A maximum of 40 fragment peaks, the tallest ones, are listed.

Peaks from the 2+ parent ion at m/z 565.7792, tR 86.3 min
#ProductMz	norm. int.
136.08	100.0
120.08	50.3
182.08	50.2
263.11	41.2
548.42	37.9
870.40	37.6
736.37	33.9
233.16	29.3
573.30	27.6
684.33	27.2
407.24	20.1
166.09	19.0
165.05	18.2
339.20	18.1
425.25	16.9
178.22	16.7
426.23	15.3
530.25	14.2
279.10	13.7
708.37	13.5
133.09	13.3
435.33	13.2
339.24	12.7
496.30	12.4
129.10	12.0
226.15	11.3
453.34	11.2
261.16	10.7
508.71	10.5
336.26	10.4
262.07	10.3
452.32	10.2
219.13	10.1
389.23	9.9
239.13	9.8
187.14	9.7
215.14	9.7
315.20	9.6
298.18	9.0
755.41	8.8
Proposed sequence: SPLQFYVNY (confidence 99%)
Formula: C55H75N11O15
Theoretical neutral mass: 1129.5444 Da
Error: -0.5 ppm
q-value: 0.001
Protein match: Filamin-B (FLNB, O75369)
Neutral mass: 1129.544 Da
Stretches of unproven order: S1-L3, V7-N8
Interpreted peaks: 120.08 = imm(F), 136.08 = imm(Y), 182.08 = y1+, 279.10 = y2-NH3+, 298.18 = b3+, 339.20 = int PLQ, 426.23 = b4+, 573.30 = b5+, 708.37 = a6+, 736.37 = b6+

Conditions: The material is from Homo sapiens. Sample conditions: extract: HLA-I bound peptides (immunoprecipitation). Protease: none. Precursors were fragmented using HCD; instrument: Orbitrap Fusion Lumos.